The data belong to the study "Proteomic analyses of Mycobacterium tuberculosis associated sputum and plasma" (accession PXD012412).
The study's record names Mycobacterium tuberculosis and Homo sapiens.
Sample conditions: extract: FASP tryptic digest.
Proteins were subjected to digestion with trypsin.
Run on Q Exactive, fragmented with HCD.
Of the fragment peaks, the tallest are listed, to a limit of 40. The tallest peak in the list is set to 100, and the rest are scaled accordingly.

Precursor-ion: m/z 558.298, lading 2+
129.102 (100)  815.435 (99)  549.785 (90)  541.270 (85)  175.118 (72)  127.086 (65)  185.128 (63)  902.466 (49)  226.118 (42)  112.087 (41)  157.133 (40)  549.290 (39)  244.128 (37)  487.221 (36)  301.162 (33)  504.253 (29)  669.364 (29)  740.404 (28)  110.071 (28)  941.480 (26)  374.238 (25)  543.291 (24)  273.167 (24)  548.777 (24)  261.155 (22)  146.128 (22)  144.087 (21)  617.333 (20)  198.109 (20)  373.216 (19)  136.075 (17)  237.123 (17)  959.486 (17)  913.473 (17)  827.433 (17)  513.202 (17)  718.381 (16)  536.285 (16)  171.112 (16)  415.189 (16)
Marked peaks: 112.087 [immonium R-NH3] | 171.112 [internal-LG] | 175.118 [y1] | 273.167 [a2] | 301.162 [b2] | 487.221 [y5-NH3] | 504.253 [y5] | 549.290 [precursor-H2O²⁺] | 549.785 [precursor-NH3²⁺] | 617.333 [y6] | 669.364 [b6] | 718.381 [y7] | 740.404 [b7] | 815.435 [y8] | 827.433 [b8] | 902.466 [y9] | 941.480 [b9]
Proposed peptide: [Carbamidomethyl]-RSPTLGASNR (more likely than not)